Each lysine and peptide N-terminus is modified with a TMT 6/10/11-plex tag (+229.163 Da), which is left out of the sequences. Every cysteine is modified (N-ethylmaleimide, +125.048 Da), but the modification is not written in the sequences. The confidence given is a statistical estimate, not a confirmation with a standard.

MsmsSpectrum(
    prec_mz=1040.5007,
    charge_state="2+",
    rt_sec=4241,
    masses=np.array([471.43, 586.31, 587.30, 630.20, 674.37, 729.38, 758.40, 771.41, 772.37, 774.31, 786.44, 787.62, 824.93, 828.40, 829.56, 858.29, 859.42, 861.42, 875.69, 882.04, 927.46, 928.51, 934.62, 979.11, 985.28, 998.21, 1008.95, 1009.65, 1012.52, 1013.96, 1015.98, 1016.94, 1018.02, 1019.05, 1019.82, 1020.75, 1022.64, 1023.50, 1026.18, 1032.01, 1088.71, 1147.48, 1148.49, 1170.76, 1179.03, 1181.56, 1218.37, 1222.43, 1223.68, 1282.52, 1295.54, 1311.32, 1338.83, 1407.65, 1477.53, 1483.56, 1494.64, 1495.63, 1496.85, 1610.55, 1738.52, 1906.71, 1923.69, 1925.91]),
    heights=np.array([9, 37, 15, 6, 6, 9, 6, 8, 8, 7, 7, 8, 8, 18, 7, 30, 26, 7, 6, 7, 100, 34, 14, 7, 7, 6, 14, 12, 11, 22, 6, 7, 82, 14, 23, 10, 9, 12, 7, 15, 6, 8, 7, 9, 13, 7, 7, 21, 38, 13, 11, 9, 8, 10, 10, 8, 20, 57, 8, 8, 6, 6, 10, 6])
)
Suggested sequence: LQDSLFSSDSGFS[Formyl]NYR
Assignment confidence: less likely, 30%
Next best: LQDSLFSSDS[Formyl]GFSNYR (less likely, 10%)
Too few site-determining ions to place the modification firmly.
Measured neutral mass: 2078.987 Da
What each peak is (top candidate): b12-H2O (1495.63), b3 (586.31), y7 (858.29), b9 (1222.43), y13 (1494.64), b3 13C (587.30), y13-NH3 (1477.53), y12 (1407.65), b2 (471.43), y10 (1147.48), y6 (771.41), b13-H2O (1610.55), y10 13C (1148.49), b5 (786.44), a5 (758.40)

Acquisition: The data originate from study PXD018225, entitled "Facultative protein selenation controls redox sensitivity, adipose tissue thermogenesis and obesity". In terms of species, the sample is from Mus musculus. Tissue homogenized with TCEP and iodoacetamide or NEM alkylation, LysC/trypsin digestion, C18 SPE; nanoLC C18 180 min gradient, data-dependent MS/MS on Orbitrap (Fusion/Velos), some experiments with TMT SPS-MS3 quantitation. Digestion protease: trypsin. Instrument: LTQ Orbitrap Velos, CID. MS2 resolution: low (0.5 m/z tolerance).